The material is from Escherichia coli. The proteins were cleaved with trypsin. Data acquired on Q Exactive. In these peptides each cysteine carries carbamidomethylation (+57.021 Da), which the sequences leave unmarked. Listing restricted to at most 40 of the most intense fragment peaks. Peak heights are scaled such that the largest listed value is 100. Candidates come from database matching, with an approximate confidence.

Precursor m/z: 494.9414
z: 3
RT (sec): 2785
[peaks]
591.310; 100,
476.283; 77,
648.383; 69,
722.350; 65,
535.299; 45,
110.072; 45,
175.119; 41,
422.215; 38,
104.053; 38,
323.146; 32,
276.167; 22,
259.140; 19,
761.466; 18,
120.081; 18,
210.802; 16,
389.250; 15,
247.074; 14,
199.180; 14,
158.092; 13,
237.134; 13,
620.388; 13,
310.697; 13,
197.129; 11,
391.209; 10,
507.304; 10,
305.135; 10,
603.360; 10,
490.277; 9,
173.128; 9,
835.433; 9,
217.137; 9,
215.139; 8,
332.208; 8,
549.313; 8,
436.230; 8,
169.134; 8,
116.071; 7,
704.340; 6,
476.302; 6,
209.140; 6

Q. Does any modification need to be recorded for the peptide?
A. No, there is none to report.

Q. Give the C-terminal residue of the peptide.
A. Arginine, symbol R.

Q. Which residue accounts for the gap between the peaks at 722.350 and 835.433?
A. The interval measures 113.083 and matches leucine or isoleucine (L/I), residue mass 113.084.

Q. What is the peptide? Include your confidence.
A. GQHVLLIMDSLTR
Confidence: 99%

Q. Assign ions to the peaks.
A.
mz,ion
175.119,y1+
276.167,y2+
389.250,y3+
476.283,y4+
591.310,y5+
722.350,y6+
835.433,y7+
323.146,b3+
422.215,b4+
535.299,b5+
648.383,b6+
761.466,b7+
259.140,y2-NH3+
704.340,y6-H2O+
305.135,b3-H2O+
158.092,a2+
507.304,a5+
620.388,a6+
197.129,int. LT-H2O
209.140,int. HV-CO
215.139,int. LT
237.134,int. HV
247.074,int. MD
104.053,Imm-M
110.072,Imm-H

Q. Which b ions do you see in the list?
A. b3, b4, b5, b6 and b7.

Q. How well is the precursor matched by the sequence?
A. Theoretical m/z = 494.9414, thus error = 0.0 ppm.

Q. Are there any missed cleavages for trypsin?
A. None were missed.